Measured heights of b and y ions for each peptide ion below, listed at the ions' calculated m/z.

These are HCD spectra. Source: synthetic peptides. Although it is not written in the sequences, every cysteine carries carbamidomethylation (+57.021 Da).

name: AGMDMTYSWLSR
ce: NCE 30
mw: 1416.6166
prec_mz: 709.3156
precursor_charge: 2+
masses: [129.066,175.119,260.106,262.151,375.133,375.235,506.174,561.314,607.221,648.346,811.410,912.457,1043.498,1158.525,1289.565,1346.587]
heights: [3,9,8,20,33,18,4,23,3,55,79,100,50,61,4,2]
annotation: ["b2","y1","b3","y2","b4","y3","b5","y4","b6","y5","y6","y7","y8","y9","y10","y11"]

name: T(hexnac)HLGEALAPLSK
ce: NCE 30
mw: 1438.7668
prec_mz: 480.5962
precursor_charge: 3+
masses: [147.113,234.145,444.282,515.319,568.327,628.403,699.440,885.504,998.588]
heights: [34,46,100,26,32,6,19,67,88]
annotation: ["y1","y2","y4","y5","y11^2","y6","y7","y9","y10"]

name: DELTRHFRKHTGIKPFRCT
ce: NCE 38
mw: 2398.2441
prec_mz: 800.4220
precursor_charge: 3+
masses: [120.066,245.077,280.096,358.161,404.710,436.197,459.209,528.273,540.287,583.266,592.320,608.816,615.310,672.864,680.318,711.373,739.884,750.914,796.426,808.413,824.449,860.474,892.978,899.437,921.497,978.519,982.534,1055.538,1079.567,1216.625]
heights: [6,95,19,24,8,8,6,19,15,8,31,19,30,11,100,11,14,12,18,41,23,54,54,11,11,74,18,29,51,15]
annotation: ["y1","b2","y2","b3","y6^2","y3","b4","b8^2","y9^2","y4","b9^2","y10^2","b5","y11^2","y5","b11^2","b12^2","y12^2","b13^2","y6","y13^2","b14^2","y14^2","b7","y7","y8","b16^2","b8","y9","y10"]